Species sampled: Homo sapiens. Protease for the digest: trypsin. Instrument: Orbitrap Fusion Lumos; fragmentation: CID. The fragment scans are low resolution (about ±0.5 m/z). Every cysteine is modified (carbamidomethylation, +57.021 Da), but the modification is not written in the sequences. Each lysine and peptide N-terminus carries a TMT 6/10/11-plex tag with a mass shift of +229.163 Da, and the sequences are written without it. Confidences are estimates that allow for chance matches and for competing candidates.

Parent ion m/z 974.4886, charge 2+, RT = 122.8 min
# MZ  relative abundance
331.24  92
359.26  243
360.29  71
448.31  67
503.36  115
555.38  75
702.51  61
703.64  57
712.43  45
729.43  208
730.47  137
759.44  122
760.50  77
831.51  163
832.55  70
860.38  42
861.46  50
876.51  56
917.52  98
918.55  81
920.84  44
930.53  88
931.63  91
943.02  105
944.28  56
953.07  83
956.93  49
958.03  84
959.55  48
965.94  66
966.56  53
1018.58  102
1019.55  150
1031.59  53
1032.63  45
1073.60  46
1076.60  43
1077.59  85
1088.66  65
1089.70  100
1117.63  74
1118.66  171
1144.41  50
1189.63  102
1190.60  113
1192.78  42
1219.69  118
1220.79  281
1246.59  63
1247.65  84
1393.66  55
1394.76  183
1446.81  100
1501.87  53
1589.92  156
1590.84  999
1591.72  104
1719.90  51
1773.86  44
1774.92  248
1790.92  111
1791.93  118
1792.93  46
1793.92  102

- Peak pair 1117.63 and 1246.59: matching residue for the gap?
  Observed 128.96, residue mass 129.04, matched to glutamate (E).

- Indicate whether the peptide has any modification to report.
  No modifications to list.

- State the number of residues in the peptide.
  The peptide has 15 residues.

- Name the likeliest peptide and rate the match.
  1. EPVFEVTGMPENVDR	0.99

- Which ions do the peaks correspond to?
  359.26 [b1]; 729.43 [y6]; 831.51 [b5]; 1589.92 [y14]; 1219.69 [b9]; 503.36 [y4]; 1018.58 [y9]; 917.52 [y8]; 331.24 [a1]; 930.53 [b6]; 555.38 [b3]; 1117.63 [y10]; 360.29 [b1 M+1]; 832.55 [b5 M+1]; 1088.66 [b8]; 1246.59 [y11]; 702.51 [b4]; 1393.66 [y12]; 1031.59 [b7]; 712.43 [y6-NH3]; 1773.86 [b14]; 860.38 [y7]

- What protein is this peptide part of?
  RNA-binding E3 ubiquitin-protein ligase MEX3C (MEX3C, Q5U5Q3), residues 368 to 382; number of other genes with the same peptide: 1.

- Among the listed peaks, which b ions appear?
  b1, b3, b4, b5, b6, b7, b8, b9 and b14.

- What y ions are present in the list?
  y4, y6, y7, y8, y9, y10, y11, y12 and y14.